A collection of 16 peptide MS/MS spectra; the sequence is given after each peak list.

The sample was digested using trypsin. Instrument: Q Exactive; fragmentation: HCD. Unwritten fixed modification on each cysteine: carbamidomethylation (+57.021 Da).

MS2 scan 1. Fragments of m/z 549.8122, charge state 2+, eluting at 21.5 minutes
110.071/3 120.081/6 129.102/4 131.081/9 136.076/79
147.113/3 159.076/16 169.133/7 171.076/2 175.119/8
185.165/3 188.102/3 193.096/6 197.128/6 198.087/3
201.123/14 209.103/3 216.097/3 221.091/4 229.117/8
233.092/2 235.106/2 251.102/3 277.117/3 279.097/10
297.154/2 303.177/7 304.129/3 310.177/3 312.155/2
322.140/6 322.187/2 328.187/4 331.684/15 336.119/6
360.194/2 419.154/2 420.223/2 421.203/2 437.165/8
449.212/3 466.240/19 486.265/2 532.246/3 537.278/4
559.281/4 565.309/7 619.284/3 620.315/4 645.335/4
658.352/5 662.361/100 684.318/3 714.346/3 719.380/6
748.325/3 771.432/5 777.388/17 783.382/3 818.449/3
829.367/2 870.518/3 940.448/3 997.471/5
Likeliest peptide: DIVLVTHSSK
Assignment confidence: 0.90
Modifications: none | Elemental formula: C48H83N13O16 | Share of listed intensity explained: 11% | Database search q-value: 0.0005
Ions assigned:
147.113 → y1
559.281 → y5
658.352 → y6
771.432 → y7
229.117 → b2
328.187 → b3
129.102 → y1-18
310.177 → b3-18
201.123 → a2
110.071 → imm(H)

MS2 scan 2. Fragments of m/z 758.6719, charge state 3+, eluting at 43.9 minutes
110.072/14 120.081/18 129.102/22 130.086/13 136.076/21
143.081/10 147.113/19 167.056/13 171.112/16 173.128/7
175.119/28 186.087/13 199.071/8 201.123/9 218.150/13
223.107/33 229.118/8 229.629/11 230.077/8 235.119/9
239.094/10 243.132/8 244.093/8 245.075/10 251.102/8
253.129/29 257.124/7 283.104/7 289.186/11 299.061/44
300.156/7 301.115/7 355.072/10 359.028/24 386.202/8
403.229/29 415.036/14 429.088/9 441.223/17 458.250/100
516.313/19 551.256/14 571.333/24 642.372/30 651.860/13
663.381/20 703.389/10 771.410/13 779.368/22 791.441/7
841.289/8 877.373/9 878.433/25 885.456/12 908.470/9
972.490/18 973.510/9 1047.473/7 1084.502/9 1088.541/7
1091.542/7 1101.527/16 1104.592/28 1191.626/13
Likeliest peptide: SYNDNYTDTVESNEAIPWR
Assignment confidence: 0.99
Modifications: none | Elemental formula: C98H140N26O37 | Share of listed intensity explained: 34% | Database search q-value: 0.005
Ions assigned:
175.119 → y1
458.250 → y3
229.629 → y3^2
571.333 → y4
642.372 → y5
771.410 → y6
885.456 → y7
972.490 → y8
1101.527 → y9
251.102 → b2
441.223 → y3-17
1084.502 → y9-17
841.289 → b7-17
223.107 → a2
136.076 → imm(Y)

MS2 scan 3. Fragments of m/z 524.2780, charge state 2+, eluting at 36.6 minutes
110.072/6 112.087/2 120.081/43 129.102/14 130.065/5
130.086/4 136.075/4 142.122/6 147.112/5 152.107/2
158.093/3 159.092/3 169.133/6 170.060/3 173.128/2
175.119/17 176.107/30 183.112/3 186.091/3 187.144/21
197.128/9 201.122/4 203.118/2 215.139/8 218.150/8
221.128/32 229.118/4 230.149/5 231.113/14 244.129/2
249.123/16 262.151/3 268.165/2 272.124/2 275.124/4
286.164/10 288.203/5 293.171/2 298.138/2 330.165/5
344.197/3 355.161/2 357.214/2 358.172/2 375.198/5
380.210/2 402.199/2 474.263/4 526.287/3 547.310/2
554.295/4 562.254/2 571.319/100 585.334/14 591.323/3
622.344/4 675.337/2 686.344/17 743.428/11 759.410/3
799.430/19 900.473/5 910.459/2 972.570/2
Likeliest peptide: FTLDPVAER
Assignment confidence: 0.99
Modifications: none | Elemental formula: C47H74N12O15 | Share of listed intensity explained: 66% | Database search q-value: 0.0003
Ions assigned:
175.119 → y1
375.198 → y3
474.263 → y4
571.319 → y5
286.164 → y5^2
686.344 → y6
799.430 → y7
900.473 → y8
249.123 → b2
158.093 → y1-17
358.172 → y3-17
554.295 → y5-17
231.113 → b2-18
344.197 → b3-18
221.128 → a2
169.133 → internal PV-28
187.144 → internal TL-28
197.128 → internal PV
201.122 → internal LD-28
215.139 → internal TL
229.118 → internal LD
268.165 → internal PVA
330.165 → internal TLD
112.087 → imm(R-17)
120.081 → imm(F)

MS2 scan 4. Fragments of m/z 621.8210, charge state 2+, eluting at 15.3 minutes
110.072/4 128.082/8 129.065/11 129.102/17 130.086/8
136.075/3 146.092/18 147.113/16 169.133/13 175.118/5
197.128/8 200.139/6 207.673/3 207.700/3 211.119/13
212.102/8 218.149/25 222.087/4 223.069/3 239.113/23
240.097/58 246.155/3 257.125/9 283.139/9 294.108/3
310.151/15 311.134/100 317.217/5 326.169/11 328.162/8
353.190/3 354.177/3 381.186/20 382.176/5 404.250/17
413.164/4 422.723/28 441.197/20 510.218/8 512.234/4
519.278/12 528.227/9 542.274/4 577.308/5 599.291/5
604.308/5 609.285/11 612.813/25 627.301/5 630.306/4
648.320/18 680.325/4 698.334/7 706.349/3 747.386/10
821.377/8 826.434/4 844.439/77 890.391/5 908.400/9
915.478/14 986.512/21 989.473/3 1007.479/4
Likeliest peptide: QQAAPVEDSVAK
Assignment confidence: 0.99
Modifications: none | Elemental formula: C52H87N15O20 | Share of listed intensity explained: 80% | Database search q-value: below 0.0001
Ions assigned:
147.113 → y1
218.149 → y2
317.217 → y3
404.250 → y4
519.278 → y5
648.320 → y6
747.386 → y7
844.439 → y8
422.723 → y8^2
915.478 → y9
986.512 → y10
257.125 → b2
328.162 → b3
129.102 → y1-18
130.086 → y1-17
200.139 → y2-18
630.306 → y6-18
826.434 → y8-18
239.113 → b2-18
240.097 → b2-17
310.151 → b3-18
311.134 → b3-17
381.186 → b4-18
382.176 → b4-17
577.308 → b6-18
706.349 → b7-18
821.377 → b8-18
908.400 → b9-18
1007.479 → b10-18
612.813 → precursor-18^2
169.133 → internal PV-28
197.128 → internal PV
326.169 → internal PVE
441.197 → internal PVED
528.227 → internal PVEDS
627.301 → internal PVEDSV

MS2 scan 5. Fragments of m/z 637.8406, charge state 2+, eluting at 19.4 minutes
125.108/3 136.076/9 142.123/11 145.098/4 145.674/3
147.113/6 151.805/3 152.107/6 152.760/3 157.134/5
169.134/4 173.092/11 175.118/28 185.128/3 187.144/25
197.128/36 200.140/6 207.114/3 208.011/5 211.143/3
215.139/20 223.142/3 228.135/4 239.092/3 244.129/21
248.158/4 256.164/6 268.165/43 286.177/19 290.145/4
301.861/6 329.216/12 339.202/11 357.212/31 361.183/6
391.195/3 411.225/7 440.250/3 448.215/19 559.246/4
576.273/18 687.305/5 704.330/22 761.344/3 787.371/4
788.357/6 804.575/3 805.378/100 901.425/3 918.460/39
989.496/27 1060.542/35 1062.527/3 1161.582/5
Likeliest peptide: LTAAITQQSADR
Assignment confidence: 0.99
Modifications: none | Elemental formula: C52H91N17O20 | Share of listed intensity explained: 84% | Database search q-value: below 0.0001
Ions assigned:
175.118 → y1
290.145 → y2
361.183 → y3
448.215 → y4
576.273 → y5
704.330 → y6
805.378 → y7
918.460 → y8
989.496 → y9
1060.542 → y10
1161.582 → y11
215.139 → b2
286.177 → b3
357.212 → b4
559.246 → y5-17
687.305 → y6-17
787.371 → y7-18
788.357 → y7-17
901.425 → y8-17
197.128 → b2-18
268.165 → b3-18
339.202 → b4-18
187.144 → a2
329.216 → a4
145.098 → internal TA-28
157.134 → internal AI-28
173.092 → internal TA
185.128 → internal AI
244.129 → internal TAA
256.164 → internal AAI

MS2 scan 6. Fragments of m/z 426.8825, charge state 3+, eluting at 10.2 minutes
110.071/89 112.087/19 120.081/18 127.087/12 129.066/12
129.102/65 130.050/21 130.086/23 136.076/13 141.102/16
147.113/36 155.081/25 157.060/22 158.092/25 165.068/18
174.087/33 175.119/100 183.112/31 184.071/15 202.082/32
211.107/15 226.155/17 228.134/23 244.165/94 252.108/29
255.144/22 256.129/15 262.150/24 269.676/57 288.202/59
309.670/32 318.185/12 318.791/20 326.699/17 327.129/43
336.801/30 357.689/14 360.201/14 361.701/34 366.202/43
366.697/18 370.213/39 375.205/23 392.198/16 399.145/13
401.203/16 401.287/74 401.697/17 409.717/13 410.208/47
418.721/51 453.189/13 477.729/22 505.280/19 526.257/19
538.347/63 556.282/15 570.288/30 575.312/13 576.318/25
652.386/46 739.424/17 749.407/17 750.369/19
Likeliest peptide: INPGFGHGHSQK
Assignment confidence: 0.90
Modifications: none | Elemental formula: C56H83N19O16 | Share of listed intensity explained: 18% | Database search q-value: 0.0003
Ions assigned:
147.113 → y1
556.282 → y5
750.369 → y7
477.729 → y9^2
526.257 → y10^2
228.134 → b2
129.102 → y1-18
130.086 → y1-17
211.107 → b2-17
110.071 → imm(H)
120.081 → imm(F)

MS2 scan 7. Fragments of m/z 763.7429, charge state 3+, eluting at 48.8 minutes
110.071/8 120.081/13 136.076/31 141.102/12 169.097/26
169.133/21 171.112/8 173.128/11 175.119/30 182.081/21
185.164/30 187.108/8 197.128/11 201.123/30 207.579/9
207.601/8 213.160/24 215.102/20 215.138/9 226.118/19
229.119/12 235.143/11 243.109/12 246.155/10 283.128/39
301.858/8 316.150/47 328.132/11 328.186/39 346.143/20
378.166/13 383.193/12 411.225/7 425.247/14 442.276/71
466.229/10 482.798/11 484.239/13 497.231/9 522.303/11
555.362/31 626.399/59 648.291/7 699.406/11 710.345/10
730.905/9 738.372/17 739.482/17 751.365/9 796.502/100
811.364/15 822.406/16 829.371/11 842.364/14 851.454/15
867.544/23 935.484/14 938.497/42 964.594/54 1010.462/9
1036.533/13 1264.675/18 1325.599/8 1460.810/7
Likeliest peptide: VDTPAPTM[+15.9949]PVGENPAGLAIPVAR
Assignment confidence: 0.90
Modifications: oxidation on M8 | Elemental formula: C100H165N27O32S | Share of listed intensity explained: 57% | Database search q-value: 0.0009
Ions assigned:
175.119 → y1
246.155 → y2
442.276 → y4
555.362 → y5
626.399 → y6
739.482 → y7
796.502 → y8
867.544 → y9
964.594 → y10
482.798 → y10^2
1460.810 → y15
730.905 → y15^2
215.102 → b2
316.150 → b3
484.239 → b5
829.371 → b8
1325.599 → b13
425.247 → y4-17
466.229 → b5-18
811.364 → b8-18
187.108 → a2
141.102 → internal PA-28
169.097 → internal PA
169.133 → internal PV-28
171.112 → internal GL
197.128 → internal PV
226.118 → internal PAG
328.132 → internal PTM[+15.9949]-18
346.143 → internal PTM[+15.9949]
383.193 → internal PVGE
497.231 → internal PVGEN

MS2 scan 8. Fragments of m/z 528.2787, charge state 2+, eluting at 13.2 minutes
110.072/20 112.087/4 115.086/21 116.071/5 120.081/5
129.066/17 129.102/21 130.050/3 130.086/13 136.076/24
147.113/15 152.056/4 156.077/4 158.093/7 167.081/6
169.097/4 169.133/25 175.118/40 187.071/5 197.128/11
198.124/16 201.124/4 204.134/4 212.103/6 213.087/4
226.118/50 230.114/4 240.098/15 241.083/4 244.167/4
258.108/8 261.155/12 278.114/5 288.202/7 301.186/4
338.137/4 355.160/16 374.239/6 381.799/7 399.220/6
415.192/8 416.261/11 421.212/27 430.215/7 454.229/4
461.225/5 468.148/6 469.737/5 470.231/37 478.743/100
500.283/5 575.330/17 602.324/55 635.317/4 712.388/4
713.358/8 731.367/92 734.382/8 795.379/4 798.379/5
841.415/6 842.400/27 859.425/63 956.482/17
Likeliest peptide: VPQEGEQIR
Assignment confidence: 0.99
Modifications: none | Elemental formula: C44H74N14O16 | Share of listed intensity explained: 69% | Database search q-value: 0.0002
Ions assigned:
175.118 → y1
288.202 → y2
416.261 → y3
602.324 → y5
731.367 → y6
859.425 → y7
430.215 → y7^2
956.482 → y8
478.743 → y8^2
197.128 → b2
454.229 → b4
158.093 → y1-17
713.358 → y6-18
841.415 → y7-18
842.400 → y7-17
421.212 → y7-18^2
469.737 → y8-18^2
470.231 → y8-17^2
169.133 → a2
187.071 → internal EG
198.124 → internal PQ-28
226.118 → internal PQ
230.114 → internal QE-28
240.098 → internal QE-18
258.108 → internal QE
355.160 → internal PQE
112.087 → imm(R-17)

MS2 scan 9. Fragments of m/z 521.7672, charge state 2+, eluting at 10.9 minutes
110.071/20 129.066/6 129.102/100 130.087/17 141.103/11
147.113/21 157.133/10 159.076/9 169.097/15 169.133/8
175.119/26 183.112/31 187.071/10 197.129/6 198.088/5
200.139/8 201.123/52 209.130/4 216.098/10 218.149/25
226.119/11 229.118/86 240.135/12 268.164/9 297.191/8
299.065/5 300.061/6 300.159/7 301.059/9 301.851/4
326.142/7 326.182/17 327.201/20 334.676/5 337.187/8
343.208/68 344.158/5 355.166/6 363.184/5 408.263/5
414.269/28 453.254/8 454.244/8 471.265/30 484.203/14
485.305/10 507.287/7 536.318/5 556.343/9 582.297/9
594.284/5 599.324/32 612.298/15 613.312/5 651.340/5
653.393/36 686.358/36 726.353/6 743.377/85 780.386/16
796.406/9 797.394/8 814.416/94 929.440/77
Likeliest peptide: LDAGSQQPAR
Assignment confidence: 0.99
Modifications: none | Elemental formula: C42H71N15O16 | Share of listed intensity explained: 60% | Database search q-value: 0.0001
Ions assigned:
175.119 → y1
343.208 → y3
471.265 → y4
599.324 → y5
686.358 → y6
743.377 → y7
814.416 → y8
929.440 → y9
229.118 → b2
300.159 → b3
326.182 → y3-17
453.254 → y4-18
454.244 → y4-17
582.297 → y5-17
334.676 → y6-18^2
726.353 → y7-17
363.184 → y7-18^2
796.406 → y8-18
201.123 → a2
129.066 → internal AG
141.103 → internal PA-28
159.076 → internal DA-28
169.097 → internal PA
187.071 → internal DA
198.088 → internal SQ-18
216.098 → internal SQ
226.119 → internal QP
326.142 → internal SQQ-18
344.158 → internal SQQ

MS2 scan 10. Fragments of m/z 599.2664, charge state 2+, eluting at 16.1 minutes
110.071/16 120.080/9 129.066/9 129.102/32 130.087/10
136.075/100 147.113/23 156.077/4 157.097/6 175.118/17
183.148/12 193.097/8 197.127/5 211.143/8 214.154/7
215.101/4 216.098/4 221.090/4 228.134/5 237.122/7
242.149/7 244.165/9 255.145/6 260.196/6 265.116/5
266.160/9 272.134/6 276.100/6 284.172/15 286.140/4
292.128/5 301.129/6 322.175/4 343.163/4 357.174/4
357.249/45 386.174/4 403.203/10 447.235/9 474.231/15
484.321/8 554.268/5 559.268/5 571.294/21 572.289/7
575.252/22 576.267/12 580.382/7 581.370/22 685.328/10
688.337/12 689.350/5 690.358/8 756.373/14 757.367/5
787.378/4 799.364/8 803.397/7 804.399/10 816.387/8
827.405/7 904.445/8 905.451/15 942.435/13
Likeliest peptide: FSM[+15.9949]QLGDNNR
Assignment confidence: 0.90
Modifications: oxidation on M3 | Elemental formula: C48H76N16O18S | Share of listed intensity explained: 13% | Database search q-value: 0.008
Ions assigned:
175.118 → y1
403.203 → y3
575.252 → y5
688.337 → y6
816.387 → y7
272.134 → y2-17
386.174 → y3-17
799.364 → y7-17
120.080 → imm(F)

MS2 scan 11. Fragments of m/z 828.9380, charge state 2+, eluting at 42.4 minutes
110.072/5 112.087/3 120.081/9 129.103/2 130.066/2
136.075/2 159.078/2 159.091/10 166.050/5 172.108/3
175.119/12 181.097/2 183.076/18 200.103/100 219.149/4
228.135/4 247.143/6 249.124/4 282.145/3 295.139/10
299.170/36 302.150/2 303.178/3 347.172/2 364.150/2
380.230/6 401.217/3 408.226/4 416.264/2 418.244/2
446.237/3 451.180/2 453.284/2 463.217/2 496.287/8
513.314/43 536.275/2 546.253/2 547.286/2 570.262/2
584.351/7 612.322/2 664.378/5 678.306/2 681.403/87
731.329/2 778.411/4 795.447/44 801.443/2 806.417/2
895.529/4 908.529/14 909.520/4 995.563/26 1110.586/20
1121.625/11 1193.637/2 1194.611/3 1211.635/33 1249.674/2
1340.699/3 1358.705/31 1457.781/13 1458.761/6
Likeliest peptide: AQVFTDSLNPAPLQR
Assignment confidence: 0.99
Modifications: none | Elemental formula: C73H117N21O23 | Share of listed intensity explained: 84% | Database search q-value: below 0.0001
Ions assigned:
175.119 → y1
303.178 → y2
416.264 → y3
513.314 → y4
584.351 → y5
681.403 → y6
795.447 → y7
908.529 → y8
995.563 → y9
1110.586 → y10
1211.635 → y11
1358.705 → y12
1457.781 → y13
200.103 → b2
299.170 → b3
446.237 → b4
547.286 → b5
496.287 → y4-17
664.378 → y6-17
1194.611 → y11-17
1340.699 → y12-18
183.076 → b2-17
282.145 → b3-17
731.329 → b7-18
172.108 → a2
418.244 → a4
219.149 → internal VF-28
228.135 → internal QV
247.143 → internal VF
249.124 → internal FT
364.150 → internal FTD
451.180 → internal FTDS
463.217 → internal VFTD
112.087 → imm(R-17)
120.081 → imm(F)

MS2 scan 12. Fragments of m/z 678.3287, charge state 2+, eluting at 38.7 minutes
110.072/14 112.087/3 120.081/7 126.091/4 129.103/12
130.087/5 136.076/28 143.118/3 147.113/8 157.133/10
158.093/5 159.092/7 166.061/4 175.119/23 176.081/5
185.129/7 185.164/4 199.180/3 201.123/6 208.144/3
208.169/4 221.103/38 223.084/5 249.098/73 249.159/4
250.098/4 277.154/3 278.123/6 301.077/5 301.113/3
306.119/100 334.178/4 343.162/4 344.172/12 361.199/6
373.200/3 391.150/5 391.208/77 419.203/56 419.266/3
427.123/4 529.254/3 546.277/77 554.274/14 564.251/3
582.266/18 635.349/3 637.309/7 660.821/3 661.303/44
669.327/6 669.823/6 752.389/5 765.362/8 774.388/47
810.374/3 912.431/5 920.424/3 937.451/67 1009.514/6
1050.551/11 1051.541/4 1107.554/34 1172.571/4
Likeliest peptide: [-17.0265]-QHGLYIDGQWR
Assignment confidence: 0.99
Modifications: cyclisation to pyroglutamate on the N-terminus | Elemental formula: C62H86N18O17 | Share of listed intensity explained: 82% | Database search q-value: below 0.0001
Ions assigned:
175.119 → y1
361.199 → y2
546.277 → y4
661.303 → y5
774.388 → y6
937.451 → y7
1107.554 → y9
249.098 → b2
306.119 → b3
419.203 → b4
582.266 → b5
810.374 → b7
158.093 → y1-17
344.172 → y2-17
529.254 → y4-17
920.424 → y7-17
564.251 → b5-18
221.103 → a2
278.123 → a3
391.208 → a4
554.274 → a5
669.327 → precursor-18^2
249.159 → internal LY-28
277.154 → internal LY
301.113 → internal DGQ
334.178 → internal GLY
110.072 → imm(H)
112.087 → imm(R-17)
136.076 → imm(Y)
159.092 → imm(W)
669.823 → precursor-18^2 iso1

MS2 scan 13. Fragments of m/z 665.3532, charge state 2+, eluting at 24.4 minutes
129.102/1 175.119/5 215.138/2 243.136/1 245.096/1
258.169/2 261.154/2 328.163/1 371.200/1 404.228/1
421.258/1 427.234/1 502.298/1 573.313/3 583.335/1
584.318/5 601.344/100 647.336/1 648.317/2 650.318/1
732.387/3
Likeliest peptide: LEQNITELQNK
Assignment confidence: 0.90
Modifications: none | Elemental formula: C56H96N16O21 | Share of listed intensity explained: 8% | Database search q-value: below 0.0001
Ions assigned:
261.154 → y2
502.298 → y4
732.387 → y6
243.136 → b2
371.200 → b3
129.102 → y1-18
215.138 → a2

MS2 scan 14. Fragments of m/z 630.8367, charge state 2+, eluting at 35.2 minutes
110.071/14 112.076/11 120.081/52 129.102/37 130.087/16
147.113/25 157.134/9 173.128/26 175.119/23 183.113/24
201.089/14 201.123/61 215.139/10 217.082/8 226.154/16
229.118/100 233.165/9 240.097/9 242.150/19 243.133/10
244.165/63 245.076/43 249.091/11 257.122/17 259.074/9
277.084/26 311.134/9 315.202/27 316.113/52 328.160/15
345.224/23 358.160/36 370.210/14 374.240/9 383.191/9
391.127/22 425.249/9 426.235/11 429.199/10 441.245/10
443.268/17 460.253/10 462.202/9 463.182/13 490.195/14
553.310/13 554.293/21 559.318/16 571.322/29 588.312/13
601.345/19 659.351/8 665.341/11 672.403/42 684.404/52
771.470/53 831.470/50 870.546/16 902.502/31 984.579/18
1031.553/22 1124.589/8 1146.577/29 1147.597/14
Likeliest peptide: M[+15.9949]ENVVIVDAVR
Assignment confidence: 0.99
Modifications: oxidation on M1 | Elemental formula: C53H93N15O18S | Share of listed intensity explained: 20% | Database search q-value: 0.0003
Ions assigned:
175.119 → y1
345.224 → y3
460.253 → y4
559.318 → y5
672.403 → y6
771.470 → y7
870.546 → y8
984.579 → y9
277.084 → b2
391.127 → b3
490.195 → b4
259.074 → b2-18
249.091 → a2
462.202 → a4
Further peaks fit a co-eluting peptide: IDEAFLQQAPK/2 at m/z 630.34, with y1 147.113, b2 229.118, y2 244.165, y3 315.202, b3 358.160, b4 429.199, y5 571.322, y6 684.404, y7 831.470, y8 902.502, y9 1031.553, y10 1146.577

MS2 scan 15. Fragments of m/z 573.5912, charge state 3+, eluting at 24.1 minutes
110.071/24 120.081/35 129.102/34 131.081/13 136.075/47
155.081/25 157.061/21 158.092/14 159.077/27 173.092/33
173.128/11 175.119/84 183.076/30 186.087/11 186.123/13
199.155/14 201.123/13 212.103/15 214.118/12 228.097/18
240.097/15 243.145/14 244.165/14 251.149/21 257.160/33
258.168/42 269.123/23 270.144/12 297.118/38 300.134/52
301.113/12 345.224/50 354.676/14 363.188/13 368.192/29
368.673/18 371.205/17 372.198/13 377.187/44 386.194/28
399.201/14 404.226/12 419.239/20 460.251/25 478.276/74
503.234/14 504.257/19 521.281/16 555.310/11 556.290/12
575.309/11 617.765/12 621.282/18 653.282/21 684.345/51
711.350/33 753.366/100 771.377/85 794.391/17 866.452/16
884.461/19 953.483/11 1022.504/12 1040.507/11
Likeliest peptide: EAGGVANDFM[+15.9949]HNDGLR
Assignment confidence: 0.90
Modifications: oxidation on M10 | Elemental formula: C70H107N23O26S | Share of listed intensity explained: 31% | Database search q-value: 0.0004
Ions assigned:
175.119 → y1
345.224 → y3
460.251 → y4
711.350 → y6
503.234 → y8^2
617.765 → y10^2
653.282 → y11^2
158.092 → y1-17
794.391 → y7-64
621.282 → y11-64^2
183.076 → b2-18
240.097 → b3-18
297.118 → b4-18
173.092 → a2
186.087 → internal AGG
214.118 → internal GGV
301.113 → internal AND
110.071 → imm(H)
120.081 → imm(F)

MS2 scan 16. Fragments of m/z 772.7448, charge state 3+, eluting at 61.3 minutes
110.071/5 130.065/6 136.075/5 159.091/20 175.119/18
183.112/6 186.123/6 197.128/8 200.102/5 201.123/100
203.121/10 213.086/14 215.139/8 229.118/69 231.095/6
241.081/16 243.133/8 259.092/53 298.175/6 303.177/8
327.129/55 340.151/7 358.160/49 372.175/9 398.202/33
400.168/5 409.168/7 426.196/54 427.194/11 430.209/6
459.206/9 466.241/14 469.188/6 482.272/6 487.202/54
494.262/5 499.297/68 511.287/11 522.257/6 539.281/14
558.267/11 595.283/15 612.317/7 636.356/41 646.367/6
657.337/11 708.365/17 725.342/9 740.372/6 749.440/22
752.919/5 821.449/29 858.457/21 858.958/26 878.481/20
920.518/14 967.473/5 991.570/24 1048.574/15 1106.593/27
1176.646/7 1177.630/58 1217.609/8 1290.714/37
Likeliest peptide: MVQAGAVPVTWQQVLLEYQR
Assignment confidence: 0.99
Modifications: none | Elemental formula: C105H166N28O29S | Share of listed intensity explained: 16% | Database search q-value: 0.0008
Ions assigned:
175.119 → y1
303.177 → y2
466.241 → y3
595.283 → y4
708.365 → y5
821.449 → y6
920.518 → y7
1048.574 → y8
430.209 → b4
558.267 → b6
657.337 → b7
203.121 → a2
136.075 → imm(Y)
159.091 → imm(W)